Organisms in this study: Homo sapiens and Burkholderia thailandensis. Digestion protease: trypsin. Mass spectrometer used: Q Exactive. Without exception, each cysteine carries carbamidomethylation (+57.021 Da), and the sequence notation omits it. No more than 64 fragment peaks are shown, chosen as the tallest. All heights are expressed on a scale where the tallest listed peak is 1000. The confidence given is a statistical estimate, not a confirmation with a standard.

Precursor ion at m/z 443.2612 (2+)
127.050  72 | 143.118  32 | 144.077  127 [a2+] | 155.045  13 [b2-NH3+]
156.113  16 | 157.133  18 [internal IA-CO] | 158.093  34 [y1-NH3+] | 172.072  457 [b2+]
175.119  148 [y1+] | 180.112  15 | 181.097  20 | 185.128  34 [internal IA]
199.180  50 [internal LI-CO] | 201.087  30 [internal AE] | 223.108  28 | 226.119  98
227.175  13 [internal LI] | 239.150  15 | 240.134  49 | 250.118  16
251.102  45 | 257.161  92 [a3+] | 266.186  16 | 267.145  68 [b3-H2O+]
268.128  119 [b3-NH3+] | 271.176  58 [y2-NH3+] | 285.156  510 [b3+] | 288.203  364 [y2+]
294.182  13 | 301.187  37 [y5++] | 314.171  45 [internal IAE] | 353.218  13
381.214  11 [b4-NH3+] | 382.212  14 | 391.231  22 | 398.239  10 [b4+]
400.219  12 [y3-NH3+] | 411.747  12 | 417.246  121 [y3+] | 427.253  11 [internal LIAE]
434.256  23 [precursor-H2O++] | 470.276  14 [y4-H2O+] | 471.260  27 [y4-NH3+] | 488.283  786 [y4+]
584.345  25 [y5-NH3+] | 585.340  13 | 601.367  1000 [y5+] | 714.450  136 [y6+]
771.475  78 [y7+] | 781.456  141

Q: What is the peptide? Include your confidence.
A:
  NGLIAELR - 0.99

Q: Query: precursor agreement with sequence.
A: m/z calculated: 443.2613. Resulting error: -0.1 ppm.

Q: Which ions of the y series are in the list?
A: y1, y2, y3, y4, y5, y6 and y7.